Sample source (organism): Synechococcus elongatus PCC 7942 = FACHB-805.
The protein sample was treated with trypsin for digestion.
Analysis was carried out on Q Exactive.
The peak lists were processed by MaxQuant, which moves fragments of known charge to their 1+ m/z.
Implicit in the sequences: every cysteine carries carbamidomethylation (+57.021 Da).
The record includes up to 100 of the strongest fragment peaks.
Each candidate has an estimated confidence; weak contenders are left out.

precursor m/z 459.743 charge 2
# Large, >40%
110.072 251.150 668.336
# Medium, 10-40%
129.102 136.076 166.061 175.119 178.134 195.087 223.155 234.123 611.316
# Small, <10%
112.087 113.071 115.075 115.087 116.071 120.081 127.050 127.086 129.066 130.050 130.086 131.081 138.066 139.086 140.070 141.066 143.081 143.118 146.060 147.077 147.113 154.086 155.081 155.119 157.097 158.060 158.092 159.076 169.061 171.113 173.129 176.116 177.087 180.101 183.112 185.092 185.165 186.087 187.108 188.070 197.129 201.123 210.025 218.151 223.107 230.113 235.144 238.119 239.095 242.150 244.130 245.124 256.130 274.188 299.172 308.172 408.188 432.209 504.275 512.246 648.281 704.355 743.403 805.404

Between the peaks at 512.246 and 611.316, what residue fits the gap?
The gap comes to 99.070. The residue that fits is valine (V), residue mass 99.068.

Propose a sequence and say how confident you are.
#1 LHGVSYSR, probability 0.99

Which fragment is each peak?
175.119 (y1); 512.246 (y4); 611.316 (y5); 668.336 (y6); 251.150 (b2); 308.172 (b3); 158.092 (y1-NH3); 245.124 (y2-NH3); 408.188 (y3-NH3); 223.155 (a2); 129.102 (internal-GV-CO); 157.097 (internal-GV); 187.108 (internal-VS); 195.087 (internal-HG); 244.130 (internal-GVS); 110.072 (imm(H)); 112.087 (imm(R-NH3)); 136.076 (imm(Y))

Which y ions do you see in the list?
y1, y4, y5 and y6.